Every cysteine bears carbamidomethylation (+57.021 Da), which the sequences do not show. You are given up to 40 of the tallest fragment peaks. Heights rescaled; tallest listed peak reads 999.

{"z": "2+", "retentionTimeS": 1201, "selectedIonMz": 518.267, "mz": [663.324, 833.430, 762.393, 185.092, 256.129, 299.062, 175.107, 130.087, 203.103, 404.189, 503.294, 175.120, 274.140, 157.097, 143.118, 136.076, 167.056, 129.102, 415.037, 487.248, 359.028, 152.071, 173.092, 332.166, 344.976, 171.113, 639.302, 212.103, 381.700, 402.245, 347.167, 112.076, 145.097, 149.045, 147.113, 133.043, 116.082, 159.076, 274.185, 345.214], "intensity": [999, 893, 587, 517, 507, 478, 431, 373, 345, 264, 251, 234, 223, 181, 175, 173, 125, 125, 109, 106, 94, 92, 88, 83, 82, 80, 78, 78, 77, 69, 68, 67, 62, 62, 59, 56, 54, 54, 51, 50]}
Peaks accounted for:
- 133.043: imm(C(cam))
- 143.118: int. AV-CO
- 145.097: int. TA-CO
- 171.113: int. AV
- 173.092: int. TA
- 175.107: a2
- 175.120: y1
- 185.092: b2-H2O
- 203.103: b2
- 256.129: b3-H2O
- 274.140: b3
- 274.185: y2
- 332.166: y5 2+
- 381.700: y6 2+
- 402.245: y3
- 503.294: y4
- 663.324: y5
- 762.393: y6
- 833.430: y7
Ranked matches:
- TTAVCTQVR (confidence 99%)
Mods: only the fixed ones
Molecular formula: C41H74N14O15S
Calculated mass: 1034.5179 Da
Share of listed intensity explained: 67%
Taxon: Homo sapiens
Measured neutral mass: 1034.519 Da
Order not fixed by the main ion series: none

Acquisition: In terms of species, the sample is from Homo sapiens. The sample: strain: HEK293T; medium: DMEM with 10% fetal calf serum and 2 mM glutamine; method: Q Exactive, HCD, label-free. Peptides were produced with trypsin as the protease. Fragmentation method: HCD.